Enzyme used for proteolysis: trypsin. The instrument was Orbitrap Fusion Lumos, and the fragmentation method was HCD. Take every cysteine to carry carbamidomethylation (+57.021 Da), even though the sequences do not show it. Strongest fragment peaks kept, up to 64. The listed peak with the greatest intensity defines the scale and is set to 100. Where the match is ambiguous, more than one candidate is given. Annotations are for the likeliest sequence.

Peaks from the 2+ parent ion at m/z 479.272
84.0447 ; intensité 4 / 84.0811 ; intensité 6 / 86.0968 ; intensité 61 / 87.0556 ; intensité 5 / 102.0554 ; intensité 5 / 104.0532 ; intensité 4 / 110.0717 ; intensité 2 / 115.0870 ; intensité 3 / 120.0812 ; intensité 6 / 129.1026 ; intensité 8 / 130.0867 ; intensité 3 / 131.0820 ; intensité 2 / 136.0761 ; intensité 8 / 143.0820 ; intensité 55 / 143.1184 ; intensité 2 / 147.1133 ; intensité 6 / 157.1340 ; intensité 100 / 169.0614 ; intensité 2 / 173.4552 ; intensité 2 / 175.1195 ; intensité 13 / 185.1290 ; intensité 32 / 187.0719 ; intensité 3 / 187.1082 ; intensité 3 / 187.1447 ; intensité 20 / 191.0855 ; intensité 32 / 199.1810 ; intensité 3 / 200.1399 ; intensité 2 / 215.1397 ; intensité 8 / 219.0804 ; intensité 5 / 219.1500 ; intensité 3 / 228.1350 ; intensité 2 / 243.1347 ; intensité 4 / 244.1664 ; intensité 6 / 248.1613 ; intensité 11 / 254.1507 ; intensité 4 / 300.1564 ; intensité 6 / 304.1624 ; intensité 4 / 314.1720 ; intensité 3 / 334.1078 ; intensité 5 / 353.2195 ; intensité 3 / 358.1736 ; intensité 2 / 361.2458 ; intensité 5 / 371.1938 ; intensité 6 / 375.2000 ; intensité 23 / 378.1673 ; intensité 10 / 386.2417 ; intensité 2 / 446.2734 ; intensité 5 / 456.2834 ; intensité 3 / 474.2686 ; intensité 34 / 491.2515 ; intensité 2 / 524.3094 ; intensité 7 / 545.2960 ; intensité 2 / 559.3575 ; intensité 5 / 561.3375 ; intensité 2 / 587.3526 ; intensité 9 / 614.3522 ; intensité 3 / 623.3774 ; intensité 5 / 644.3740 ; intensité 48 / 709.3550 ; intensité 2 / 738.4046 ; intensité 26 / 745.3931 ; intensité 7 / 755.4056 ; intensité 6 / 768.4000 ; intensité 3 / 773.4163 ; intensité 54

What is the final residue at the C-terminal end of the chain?
R (arginine).

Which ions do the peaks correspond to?
E-H2O immonium (84.0447); L/I immonium (86.0968); E immonium (102.0554); a2 (157.1340); int(EG-H2O) (169.0614); y1 (175.1195); b2 (185.1290); int(EG) (187.0719); int(LE-CO) (215.1397); int(LE) (243.1347); int(LEG) (300.1564); y2 (304.1624); b3 (314.1720); y3-NH3 (358.1736); b4 (371.1938); y3 (375.2000); y4 (474.2686); y5 (587.3526); y6 (644.3740); y7-H2O (755.4056); y7 (773.4163)

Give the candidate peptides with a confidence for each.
{"ALEGIVAER": "firm"}

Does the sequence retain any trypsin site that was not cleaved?
The peptide contains none.

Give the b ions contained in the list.
b2, b3 and b4.